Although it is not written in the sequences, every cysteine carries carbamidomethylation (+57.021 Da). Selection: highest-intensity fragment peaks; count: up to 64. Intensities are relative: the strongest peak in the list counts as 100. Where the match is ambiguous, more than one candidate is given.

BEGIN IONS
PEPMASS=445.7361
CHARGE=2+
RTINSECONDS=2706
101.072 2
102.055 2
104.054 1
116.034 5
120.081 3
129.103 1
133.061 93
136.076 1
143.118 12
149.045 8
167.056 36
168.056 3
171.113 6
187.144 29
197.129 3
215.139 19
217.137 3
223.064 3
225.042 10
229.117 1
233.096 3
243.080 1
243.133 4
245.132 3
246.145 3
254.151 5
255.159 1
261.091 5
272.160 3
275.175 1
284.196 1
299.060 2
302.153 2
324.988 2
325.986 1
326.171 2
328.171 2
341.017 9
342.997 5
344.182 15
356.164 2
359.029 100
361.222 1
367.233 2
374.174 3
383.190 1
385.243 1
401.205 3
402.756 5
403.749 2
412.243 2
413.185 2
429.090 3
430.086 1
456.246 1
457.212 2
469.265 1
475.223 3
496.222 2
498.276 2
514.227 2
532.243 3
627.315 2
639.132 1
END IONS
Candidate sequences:
#1 TLEMIGIN: 95%
Modified residues: none
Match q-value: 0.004
Stretches of unproven order: T1-L2, I5-G6
Assigned peaks: imm(E) (102.055), imm(M) (104.054), y1-NH3 (116.034), y1 (133.061), a2 (187.144), b2-H2O (197.129), b2 (215.139), y2-NH3 (229.117), y2 (246.145), int. IGI (284.196), int. MIG (302.153), b3-H2O (326.171), b3 (344.182), int. LEM-H2O (356.164), int. LEM (374.174), b4-H2O (457.212), b4 (475.223), b6-H2O (627.315)

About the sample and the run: The digest was prepared with trypsin. The spectra come from Q Exactive HF, and fragmentation was by HCD.